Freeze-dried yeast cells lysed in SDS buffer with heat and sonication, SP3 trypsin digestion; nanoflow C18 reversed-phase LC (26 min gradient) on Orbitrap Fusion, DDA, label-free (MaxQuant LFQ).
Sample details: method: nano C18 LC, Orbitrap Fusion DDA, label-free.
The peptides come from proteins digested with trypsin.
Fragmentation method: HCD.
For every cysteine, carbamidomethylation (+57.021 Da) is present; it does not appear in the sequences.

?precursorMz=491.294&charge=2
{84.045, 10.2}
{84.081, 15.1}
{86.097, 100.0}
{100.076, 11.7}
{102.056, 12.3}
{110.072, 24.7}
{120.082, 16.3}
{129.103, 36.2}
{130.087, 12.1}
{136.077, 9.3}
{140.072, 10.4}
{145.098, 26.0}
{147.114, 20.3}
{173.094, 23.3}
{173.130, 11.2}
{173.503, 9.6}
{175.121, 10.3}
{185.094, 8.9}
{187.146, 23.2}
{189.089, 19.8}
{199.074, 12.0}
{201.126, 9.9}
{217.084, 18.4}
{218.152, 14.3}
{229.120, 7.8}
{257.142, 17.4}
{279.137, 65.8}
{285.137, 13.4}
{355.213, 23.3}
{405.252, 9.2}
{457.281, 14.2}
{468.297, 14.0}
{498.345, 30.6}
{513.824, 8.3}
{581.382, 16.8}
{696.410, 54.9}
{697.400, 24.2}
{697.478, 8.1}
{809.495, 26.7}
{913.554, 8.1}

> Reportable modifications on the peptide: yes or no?
Modifications to report: none.

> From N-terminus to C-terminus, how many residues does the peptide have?
The peptide has 9 residues.

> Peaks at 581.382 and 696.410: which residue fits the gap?
With a residue mass of 115.027, aspartate (D) matches the gap of 115.028.

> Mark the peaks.
K-NH3 immonium at 84.081, L/I immonium at 86.097, H immonium at 110.072, y1-H2O at 129.103, y1-NH3 at 130.087, a2 at 145.098, y1 at 147.114, b2 at 173.094, y2-NH3 at 201.126, y2 at 218.152, int(ID) at 229.120, y3 at 355.213, y7²⁺ at 405.252, y4 at 468.297, y5 at 581.382, y6 at 696.410, y7 at 809.495

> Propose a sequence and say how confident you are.
ATIDILHAK, 0.99

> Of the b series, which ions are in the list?
b2.

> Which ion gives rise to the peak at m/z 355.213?
You are looking at y3 at m/z 355.213, which corresponds to the last 3 residues (HAK), charge 1+.

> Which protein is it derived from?
Protein ERP1 (ERP1, Q05359), residues 143 to 151.